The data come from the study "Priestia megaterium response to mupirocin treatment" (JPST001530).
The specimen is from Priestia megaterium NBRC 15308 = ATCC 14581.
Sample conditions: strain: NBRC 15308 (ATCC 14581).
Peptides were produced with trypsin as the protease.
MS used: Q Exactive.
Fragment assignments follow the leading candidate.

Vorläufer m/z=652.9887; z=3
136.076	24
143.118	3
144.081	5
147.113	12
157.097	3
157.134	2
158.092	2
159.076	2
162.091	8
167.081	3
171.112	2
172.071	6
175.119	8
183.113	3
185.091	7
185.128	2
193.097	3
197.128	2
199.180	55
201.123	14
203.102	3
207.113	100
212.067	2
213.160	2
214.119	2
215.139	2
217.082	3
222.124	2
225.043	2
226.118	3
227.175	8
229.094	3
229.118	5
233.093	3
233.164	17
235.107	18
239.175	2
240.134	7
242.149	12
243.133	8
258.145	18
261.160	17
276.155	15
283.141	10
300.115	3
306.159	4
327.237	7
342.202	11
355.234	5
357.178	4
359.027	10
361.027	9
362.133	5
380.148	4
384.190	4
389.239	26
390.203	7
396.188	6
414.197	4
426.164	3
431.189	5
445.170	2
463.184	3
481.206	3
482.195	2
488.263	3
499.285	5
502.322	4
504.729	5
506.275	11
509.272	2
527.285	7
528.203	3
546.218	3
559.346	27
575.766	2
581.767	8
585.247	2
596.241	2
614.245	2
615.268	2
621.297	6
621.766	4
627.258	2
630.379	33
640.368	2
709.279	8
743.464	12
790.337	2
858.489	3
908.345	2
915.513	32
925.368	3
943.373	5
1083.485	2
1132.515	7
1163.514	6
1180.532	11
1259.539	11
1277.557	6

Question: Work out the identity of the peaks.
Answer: 136.076 is immonium Y, 143.118 is int GI-CO, 147.113 is y1+, 157.097 is int GV, 157.134 is int IA-CO, 159.076 is int TG, 171.112 is int GI, 172.071 is int GN, 185.091 is int TT-H2O, 185.128 is int IA, 199.180 is int II-CO, 201.123 is int DI-CO, 203.102 is int TT, 207.113 is a2+, 214.119 is int GVG, 215.139 is int IE-CO, 217.082 is int DT, 227.175 is int II, 229.094 is int GNG, 229.118 is int DI, 235.107 is b2+, 242.149 is int IAG, 243.133 is int IE, 258.145 is y2-H2O+, 276.155 is y2+, 355.234 is int IAGI, 357.178 is int GDIA, 362.133 is int YDT-H2O, 380.148 is int YDT, 389.239 is y3+, 426.164 is int FYD, 499.285 is y10-NH3++, 502.322 is y4+, 559.346 is y5+, 614.245 is b5+, 630.379 is y6+, 743.464 is y7+, 858.489 is y8+, 915.513 is y9+, 925.368 is b9-H2O+, 943.373 is b9+

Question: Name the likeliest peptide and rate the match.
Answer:
1) SFYDTTGNGVGDIAGIIEK	0.99

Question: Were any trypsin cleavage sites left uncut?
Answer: The peptide contains none.